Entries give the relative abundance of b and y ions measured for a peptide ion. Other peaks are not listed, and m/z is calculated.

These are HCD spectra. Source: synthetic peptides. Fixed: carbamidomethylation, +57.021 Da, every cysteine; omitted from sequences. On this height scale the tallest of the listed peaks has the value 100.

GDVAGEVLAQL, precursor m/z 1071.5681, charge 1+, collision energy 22
812.415(100%) = b9
741.378(70%) = b8
940.473(63%) = b10
628.294(54%) = b7
529.225(13%) = b6
543.350(10%) = y5
444.282(6%) = y4
729.414(6%) = y7
800.451(4%) = y8
260.160(3%) = y2
331.198(2%) = y3
343.161(2%) = b4
672.393(2%) = y6
899.520(2%) = y9

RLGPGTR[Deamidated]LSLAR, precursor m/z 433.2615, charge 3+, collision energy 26
446.272(100%) = y4
559.356(73%) = y5
582.336(24%) = b6
359.240(22%) = y3
481.288(19%) = b5
246.156(13%) = y2
327.214(11%) = b3
280.182(8%) = y5 2+
739.421(8%) = b7
175.119(5%) = y1
223.640(4%) = y4 2+
270.192(4%) = b2
370.214(3%) = b7 2+
291.672(2%) = b6 2+
716.441(2%) = y6
241.148(1%) = b5 2+

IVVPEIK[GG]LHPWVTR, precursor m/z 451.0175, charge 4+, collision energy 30
497.281(100%) = y11 3+
329.687(43%) = y5 2+
658.367(43%) = y5
745.417(33%) = y11 2+
213.160(31%) = b2
632.370(23%) = y9 2+
575.828(20%) = y8 2+
696.891(13%) = y10 2+
561.314(11%) = y4
795.426(11%) = y6
375.235(9%) = y3
908.510(6%) = y7
312.228(5%) = b3
175.119(4%) = y1
398.217(4%) = y6 2+
454.759(4%) = y7 2+
530.303(4%) = y12 3+
276.167(3%) = y2
409.281(2%) = b4
538.324(2%) = b5
384.221(1%) = y8 3+
421.916(1%) = y9 3+
476.278(1%) = b11 3+
1150.648(1%) = y8

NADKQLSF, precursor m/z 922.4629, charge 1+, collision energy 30
557.268(100%) = b5
670.352(63%) = b6
186.087(39%) = b2
757.384(28%) = b7
429.209(26%) = b4
301.114(20%) = b3
622.356(14%) = y5
737.383(8%) = y6
494.261(7%) = y4
253.118(5%) = y2
166.086(4%) = y1

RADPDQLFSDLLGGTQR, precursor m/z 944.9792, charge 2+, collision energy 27
343.172(100%) = b3
1546.786(53%) = y14
555.252(26%) = b5
744.436(24%) = y7
1334.706(17%) = y12
1145.522(16%) = b10
175.119(5%) = y1
1371.690(3%) = b12
228.146(2%) = b2
796.395(2%) = b7
946.495(2%) = y9
1093.564(2%) = y10
1428.712(2%) = b13
1714.839(2%) = b16
683.311(1%) = b6
859.463(1%) = y8
943.463(1%) = b8
1030.495(1%) = b9
1661.813(1%) = y15

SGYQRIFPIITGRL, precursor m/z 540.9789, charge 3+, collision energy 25
559.356(100%) = y5
769.493(85%) = y7
475.248(73%) = b8 2+
385.250(71%) = y7 2+
446.272(63%) = y4
852.436(58%) = b7
426.722(28%) = b7 2+
705.368(28%) = b6
672.440(26%) = y6
657.406(19%) = y11 2+
1062.573(19%) = b9
531.790(17%) = b9 2+
345.224(16%) = y3
353.188(14%) = b6 2+
738.938(13%) = y12 2+
132.102(11%) = y1
458.784(11%) = y8 2+
592.284(10%) = b5
280.182(7%) = y5 2+
588.332(6%) = b10 2+
296.646(5%) = b5 2+
593.377(5%) = y10 2+
916.561(5%) = y8
767.449(4%) = y13 2+
145.061(3%) = b2
638.856(3%) = b11 2+
308.124(2%) = b3

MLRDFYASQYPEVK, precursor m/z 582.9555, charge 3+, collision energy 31
472.277(100%) = y4
635.340(83%) = y5
826.392(59%) = b6
850.430(47%) = y7
663.328(45%) = b5
897.429(39%) = b7
246.181(32%) = y2
921.468(22%) = y8
1112.519(16%) = b9
763.398(14%) = y6
147.113(12%) = y1
318.174(12%) = y5 2+
516.260(11%) = b4
984.461(9%) = b8
236.642(5%) = y4 2+
375.224(5%) = y3
461.237(4%) = y8 2+
401.233(3%) = b3
413.699(3%) = b6 2+
492.734(3%) = b8 2+
1084.531(3%) = y9
201.120(2%) = b3 2+
382.203(2%) = y6 2+
808.409(2%) = y13 2+

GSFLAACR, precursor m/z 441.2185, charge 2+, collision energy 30
477.224(100%) = y4
590.308(62%) = y5
406.187(27%) = y3
737.376(10%) = y6
175.119(9%) = y1
292.129(7%) = b3
145.061(4%) = b2
335.150(4%) = y2
295.658(2%) = y5 2+

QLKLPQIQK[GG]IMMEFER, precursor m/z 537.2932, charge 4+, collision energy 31
711.313(100%) = y5
842.354(85%) = y6
580.273(83%) = y4
451.230(62%) = y3
955.438(20%) = y7
175.119(18%) = y1
708.440(17%) = b6
599.291(15%) = y8 2+
479.287(13%) = b11 3+
718.426(13%) = b11 2+
832.418(13%) = y12 2+
226.119(12%) = y3 2+
580.382(12%) = b5
719.863(12%) = y10 2+
304.162(11%) = y2
242.150(9%) = b2
354.724(9%) = b6 2+
483.329(9%) = b4
663.321(9%) = y9 2+
356.160(7%) = y5 2+
290.694(6%) = b5 2+
949.583(6%) = b8
888.960(5%) = y13 2+
1197.575(5%) = y8
421.680(4%) = y6 2+
596.364(4%) = b9 2+
821.524(4%) = b7

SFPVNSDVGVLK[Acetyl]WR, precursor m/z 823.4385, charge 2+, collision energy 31
1215.648(100%) = y10
800.478(88%) = y6
706.388(54%) = y12 2+
899.546(47%) = y7
1101.605(43%) = y9
644.388(32%) = y4
1014.573(30%) = y8
1411.769(23%) = y12
1314.716(21%) = y11
531.304(20%) = y3
361.198(17%) = y2
235.108(12%) = b2
332.160(12%) = b3
743.456(12%) = y5
175.119(11%) = y1
431.229(2%) = b4
779.922(2%) = y13 2+

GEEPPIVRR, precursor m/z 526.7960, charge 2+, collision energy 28
369.243(100%) = y6 2+
433.764(16%) = y7 2+
187.071(8%) = b2
175.119(6%) = y1
640.425(4%) = y5
737.478(4%) = y6
316.114(3%) = b3
320.716(3%) = y5 2+
878.473(2%) = b8

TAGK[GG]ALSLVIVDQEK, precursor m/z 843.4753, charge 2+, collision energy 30
1030.578(100%) = y9
1214.699(99%) = y11
1143.662(77%) = y10
519.241(58%) = y4
731.393(53%) = y6
618.309(48%) = y5
830.462(41%) = y7
472.251(34%) = b4
943.546(34%) = y8
543.289(31%) = b5
656.373(26%) = b6
757.433(19%) = y13 2+
728.922(17%) = y12 2+
404.214(16%) = y3
955.557(14%) = b9
173.092(12%) = b2
743.405(10%) = b7
276.155(9%) = y2
147.113(8%) = y1
1068.641(8%) = b10
856.489(7%) = b8
230.114(4%) = b3